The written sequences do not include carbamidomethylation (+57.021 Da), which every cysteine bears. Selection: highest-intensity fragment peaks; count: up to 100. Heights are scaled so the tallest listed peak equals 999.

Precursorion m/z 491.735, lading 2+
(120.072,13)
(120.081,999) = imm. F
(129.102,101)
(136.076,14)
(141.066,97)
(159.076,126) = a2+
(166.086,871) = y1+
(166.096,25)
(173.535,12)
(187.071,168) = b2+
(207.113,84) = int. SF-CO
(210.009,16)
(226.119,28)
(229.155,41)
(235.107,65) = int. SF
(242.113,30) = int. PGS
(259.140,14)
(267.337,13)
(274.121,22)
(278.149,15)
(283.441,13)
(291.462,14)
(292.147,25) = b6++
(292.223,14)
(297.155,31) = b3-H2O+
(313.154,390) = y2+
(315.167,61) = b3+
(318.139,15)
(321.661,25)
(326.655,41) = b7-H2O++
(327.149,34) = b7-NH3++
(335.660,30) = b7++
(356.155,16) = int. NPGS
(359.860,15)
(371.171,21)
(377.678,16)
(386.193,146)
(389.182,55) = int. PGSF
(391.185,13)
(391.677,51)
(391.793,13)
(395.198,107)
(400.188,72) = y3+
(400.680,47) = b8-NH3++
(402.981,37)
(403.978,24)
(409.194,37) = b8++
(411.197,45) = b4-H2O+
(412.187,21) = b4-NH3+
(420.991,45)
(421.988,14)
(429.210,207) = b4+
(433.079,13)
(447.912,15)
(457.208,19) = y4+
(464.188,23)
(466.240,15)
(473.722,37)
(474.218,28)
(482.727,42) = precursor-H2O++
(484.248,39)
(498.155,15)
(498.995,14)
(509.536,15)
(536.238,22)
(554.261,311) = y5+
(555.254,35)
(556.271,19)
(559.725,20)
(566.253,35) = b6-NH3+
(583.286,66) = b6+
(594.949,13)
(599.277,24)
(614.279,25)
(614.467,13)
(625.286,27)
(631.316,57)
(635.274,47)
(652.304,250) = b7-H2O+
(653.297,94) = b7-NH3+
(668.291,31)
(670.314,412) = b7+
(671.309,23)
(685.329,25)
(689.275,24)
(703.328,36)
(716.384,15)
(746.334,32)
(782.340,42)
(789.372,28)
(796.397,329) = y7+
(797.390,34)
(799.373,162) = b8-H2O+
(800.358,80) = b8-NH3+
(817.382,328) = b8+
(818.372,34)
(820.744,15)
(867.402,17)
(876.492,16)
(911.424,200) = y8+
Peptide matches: {"ADKNPGSFF": 0.99}
Modifications: none
Chemical formula: C45H63N11O14
Matched intensity: 75%
Bond coverage: 8 of 8
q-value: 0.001
Neutral mass: 981.455 Da
Specificity: one end was not made by the enzyme
Residues whose order the peaks leave open: none

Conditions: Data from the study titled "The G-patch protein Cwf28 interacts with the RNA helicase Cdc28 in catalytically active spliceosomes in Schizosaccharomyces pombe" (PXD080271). Derived from Schizosaccharomyces pombe. Digestion: trypsin. Instrument: LTQ Orbitrap Elite; fragmentation: HCD.